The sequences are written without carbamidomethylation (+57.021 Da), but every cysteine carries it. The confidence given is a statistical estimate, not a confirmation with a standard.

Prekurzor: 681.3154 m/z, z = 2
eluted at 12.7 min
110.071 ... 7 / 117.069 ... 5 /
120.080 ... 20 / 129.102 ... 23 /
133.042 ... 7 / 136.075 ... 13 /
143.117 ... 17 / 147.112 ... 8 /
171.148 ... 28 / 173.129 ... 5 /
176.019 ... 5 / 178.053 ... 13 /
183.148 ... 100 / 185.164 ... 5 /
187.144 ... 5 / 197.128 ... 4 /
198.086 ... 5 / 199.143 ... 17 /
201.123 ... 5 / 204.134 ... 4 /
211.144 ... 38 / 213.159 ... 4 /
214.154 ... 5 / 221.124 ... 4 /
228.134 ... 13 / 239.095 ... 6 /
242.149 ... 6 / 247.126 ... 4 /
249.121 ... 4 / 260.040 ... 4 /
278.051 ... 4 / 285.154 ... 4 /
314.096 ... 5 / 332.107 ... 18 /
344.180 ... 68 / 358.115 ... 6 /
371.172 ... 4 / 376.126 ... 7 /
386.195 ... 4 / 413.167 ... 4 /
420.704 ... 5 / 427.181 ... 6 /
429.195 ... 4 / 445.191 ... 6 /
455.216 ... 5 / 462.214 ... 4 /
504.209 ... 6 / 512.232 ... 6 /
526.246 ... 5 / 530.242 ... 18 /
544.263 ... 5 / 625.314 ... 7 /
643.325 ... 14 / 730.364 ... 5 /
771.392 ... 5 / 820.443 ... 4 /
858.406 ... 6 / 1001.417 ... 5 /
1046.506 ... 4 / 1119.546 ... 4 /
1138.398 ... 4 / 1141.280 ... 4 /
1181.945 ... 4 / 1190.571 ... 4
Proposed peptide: VVDDTIQSCPID (prob. 0.99)
Monoisotopic mass: 1360.6180 Da | Explained intensity: 37% | Bonds covered: 8 of 11 | Order not shown by the fragments: I11-D12
Annotation: immonium C(cam) 133.04; a2 171.15; b2 199.14; y2 247.13; internal DDT-H2O 314.10; internal DDT 332.11; y3 344.18; internal QSC-H2O 358.12; internal CPI 371.17; internal QSC 376.13; b4 429.20; internal DDTI 445.19; y4 504.21; b5-H2O 512.23; b5 530.24; b6-H2O 625.31; b6 643.33; b7 771.39; b8 858.41; b9-NH3 1001.42

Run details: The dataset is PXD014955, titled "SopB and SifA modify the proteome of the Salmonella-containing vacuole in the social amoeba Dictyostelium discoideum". Species listed for the study: Dictyostelium discoideum and Salmonella enterica subsp. enterica serovar Typhimurium str. 14028S. Experimental condition: fraction: gel slice 7. Proteins were cut into peptides with trypsin. Setup: Q Exactive, HCD.